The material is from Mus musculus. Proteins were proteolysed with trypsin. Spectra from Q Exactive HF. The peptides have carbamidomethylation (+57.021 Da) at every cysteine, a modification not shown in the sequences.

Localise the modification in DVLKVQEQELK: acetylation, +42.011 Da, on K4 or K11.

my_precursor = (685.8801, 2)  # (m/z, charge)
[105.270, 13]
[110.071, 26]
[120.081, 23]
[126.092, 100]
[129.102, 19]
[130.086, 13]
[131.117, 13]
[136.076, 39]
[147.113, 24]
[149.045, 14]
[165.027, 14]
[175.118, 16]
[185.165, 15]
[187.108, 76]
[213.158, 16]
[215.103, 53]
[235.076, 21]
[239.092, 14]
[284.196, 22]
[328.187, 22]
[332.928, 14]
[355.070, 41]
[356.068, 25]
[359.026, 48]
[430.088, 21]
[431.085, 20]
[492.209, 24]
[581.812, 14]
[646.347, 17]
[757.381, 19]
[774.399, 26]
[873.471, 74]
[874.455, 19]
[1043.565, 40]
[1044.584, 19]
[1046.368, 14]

K4 bears the modification, and the peptide is DVLK[+42.0106]VQEQELK. The modification must be on K4, not on K11, to fit y1 at 147.113, y6 at 774.399 and y7 at 873.471.

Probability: 99%
Peak annotations:
y1: 147.113
y5: 646.347
y6: 774.399
y7: 873.471
y8: 1043.565
b2: 215.103
b3: 328.187
y1-H2O: 129.102
y1-NH3: 130.086
y6-NH3: 757.381
a2: 187.108
imm K(ac)-NH3: 126.092